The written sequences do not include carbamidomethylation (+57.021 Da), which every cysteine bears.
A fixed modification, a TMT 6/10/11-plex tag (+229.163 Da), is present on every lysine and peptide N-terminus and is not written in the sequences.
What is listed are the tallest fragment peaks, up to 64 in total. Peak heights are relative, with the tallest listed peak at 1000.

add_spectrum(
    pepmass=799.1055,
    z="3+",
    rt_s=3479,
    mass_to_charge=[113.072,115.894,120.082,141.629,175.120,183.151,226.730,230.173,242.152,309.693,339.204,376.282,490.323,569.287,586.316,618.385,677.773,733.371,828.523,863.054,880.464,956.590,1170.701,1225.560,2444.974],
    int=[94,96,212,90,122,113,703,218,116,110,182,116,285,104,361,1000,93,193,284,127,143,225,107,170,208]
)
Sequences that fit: {"FLQPLQLTSEEFFPQWR": "firm, 99%"}
Modifications: only the fixed ones; Formula: C112[13C]4H168N25[15N]O29; Error: +15.5 ppm; Residues whose order the peaks leave open: F1-L2, P4-L5, L7-T8, S9-E11, P14-W16
Interpreted peaks:
- 618.385: b3
- 586.316: y4
- 490.323: b2
- 828.523: b5
- 956.590: b6
- 230.173: intact tag
- 120.082: imm F
- 733.371: y5
- 339.204: int(LQP)
- 1225.560: y9
- 880.464: y6
- 175.120: y1
- 242.152: int(LQ)
- 1170.701: b8
- 569.287: y4-NH3

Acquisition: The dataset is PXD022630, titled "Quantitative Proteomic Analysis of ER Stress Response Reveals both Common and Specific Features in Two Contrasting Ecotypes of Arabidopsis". Source organism: Arabidopsis thaliana. Recorded for this sample: material: whole seedlings. Proteins were proteolysed with trypsin. Acquired on Q Exactive with HCD.